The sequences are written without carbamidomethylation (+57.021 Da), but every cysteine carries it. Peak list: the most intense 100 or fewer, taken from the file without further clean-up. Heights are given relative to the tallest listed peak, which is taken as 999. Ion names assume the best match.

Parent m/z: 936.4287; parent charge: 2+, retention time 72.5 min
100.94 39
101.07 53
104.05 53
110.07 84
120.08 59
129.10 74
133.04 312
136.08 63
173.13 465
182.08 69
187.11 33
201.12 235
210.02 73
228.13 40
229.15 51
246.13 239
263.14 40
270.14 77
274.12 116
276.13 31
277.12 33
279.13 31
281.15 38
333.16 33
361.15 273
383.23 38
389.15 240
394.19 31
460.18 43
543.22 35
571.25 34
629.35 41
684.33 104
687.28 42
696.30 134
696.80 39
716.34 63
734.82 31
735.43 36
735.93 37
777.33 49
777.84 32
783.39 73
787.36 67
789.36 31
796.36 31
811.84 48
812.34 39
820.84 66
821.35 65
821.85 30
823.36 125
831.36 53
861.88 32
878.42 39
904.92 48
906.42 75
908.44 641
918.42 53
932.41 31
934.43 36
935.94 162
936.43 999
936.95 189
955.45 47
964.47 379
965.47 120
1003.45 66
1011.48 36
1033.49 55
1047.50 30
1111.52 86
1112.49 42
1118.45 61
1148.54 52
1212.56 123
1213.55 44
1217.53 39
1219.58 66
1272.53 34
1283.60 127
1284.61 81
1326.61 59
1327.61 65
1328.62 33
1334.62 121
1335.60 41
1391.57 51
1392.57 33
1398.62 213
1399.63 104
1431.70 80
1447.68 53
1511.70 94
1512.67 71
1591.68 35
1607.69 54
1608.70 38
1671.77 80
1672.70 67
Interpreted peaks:
ion	m/z
y1+ +Y	182.08
y2+ +V	281.15
y8+	964.47
y9+ +M(ox)	1111.52
y10+ +T	1212.56
y11+ +A	1283.60
y12+ +D	1398.62
y13+ +L	1511.70
b2+ +TV	201.12
b3+ +C	361.15
b14++	796.36
y2-H2O+	263.14
y12-CH4SO+	1334.62
b5-H2O+	571.25
b14-H2O++	787.36
a2+	173.13
a3+	333.16
precursor++	936.43
internal-CLD	389.15
internal-CLDA	460.18
internal-PRVSED	684.33
immonium C(cam)	133.04
immonium Y	136.08
y8+ isotope	965.47
y11+ isotope	1284.61
y12+ isotope	1399.63
Sequences that fit:
* TVCLDATM(ox)PRVSEDVY (prob. 99%)
Modifications: oxidation on M8; Molecular formula: C78H126N20O29S2; Monoisotopic mass: 1870.8441 Da; Precursor mass error: -0.7 ppm; Backbone bonds with an ion: 9 of 15; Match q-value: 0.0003; Protein's organism: Homo sapiens

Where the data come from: This one is from Homo sapiens. Sample details: material: prefrontal cortex, sarkosyl-insoluble filament extract; clinical group: FTLD-TDP type C; extract: sarkosyl-insoluble, chymotrypsin digest; fraction: 2. Digestion was done with chymotrypsin. Instrument: Q Exactive Plus, HCD.